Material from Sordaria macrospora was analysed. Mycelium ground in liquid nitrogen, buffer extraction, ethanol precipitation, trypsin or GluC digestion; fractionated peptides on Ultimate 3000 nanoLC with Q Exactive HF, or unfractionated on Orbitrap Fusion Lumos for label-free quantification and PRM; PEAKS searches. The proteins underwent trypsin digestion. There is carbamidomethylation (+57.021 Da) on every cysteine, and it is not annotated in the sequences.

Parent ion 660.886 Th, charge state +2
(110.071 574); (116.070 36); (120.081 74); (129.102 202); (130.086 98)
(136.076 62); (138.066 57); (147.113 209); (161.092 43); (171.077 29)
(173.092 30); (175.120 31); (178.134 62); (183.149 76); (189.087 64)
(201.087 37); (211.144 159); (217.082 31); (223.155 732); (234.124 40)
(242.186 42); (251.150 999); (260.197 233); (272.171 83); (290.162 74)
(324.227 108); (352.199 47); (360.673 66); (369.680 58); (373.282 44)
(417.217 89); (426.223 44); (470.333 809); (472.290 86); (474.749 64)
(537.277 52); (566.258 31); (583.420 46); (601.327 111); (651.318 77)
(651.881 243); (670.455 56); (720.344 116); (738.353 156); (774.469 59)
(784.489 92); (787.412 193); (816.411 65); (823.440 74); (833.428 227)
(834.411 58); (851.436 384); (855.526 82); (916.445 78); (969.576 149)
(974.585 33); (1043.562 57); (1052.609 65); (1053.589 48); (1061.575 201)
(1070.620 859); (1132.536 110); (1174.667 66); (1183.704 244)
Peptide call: HLTNANSLPLLK [0.99]
Chemical formula: C59H101N17O17
Theoretical neutral mass: 1319.7561 Da
Matched intensity: 84%
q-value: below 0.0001
Observed mass: 1319.757 Da
Order not shown by the fragments: none
Explained peaks:
* 110.071 = imm H
* 129.102 = y1-18
* 130.086 = y1-17
* 147.113 = y1
* 183.149 = int(LP-28)
* 211.144 = int(LP)
* 223.155 = a2
* 242.186 = y2-18
* 251.150 = b2
* 260.197 = y2
* 324.227 = int(LPL)
* 352.199 = b3
* 360.673 = b7-18(2+)
* 369.680 = b7(2+)
* 373.282 = y3
* 417.217 = b8-18(2+)
* 426.223 = b8(2+)
* 470.333 = y4
* 474.749 = b9(2+)
* 537.277 = b5
* 583.420 = y5
* 651.318 = b6
* 651.881 = precursor-18(2+)
* 670.455 = y6
* 720.344 = b7-18
* 738.353 = b7
* 784.489 = y7
* 823.440 = a8
* 833.428 = b8-18
* 834.411 = b8-17
* 851.436 = b8
* 855.526 = y8
* 969.576 = y9
* 1043.562 = b10-18
* 1052.609 = y10-18
* 1053.589 = y10-17
* 1061.575 = b10
* 1070.620 = y10
* 1174.667 = b11
* 1183.704 = y11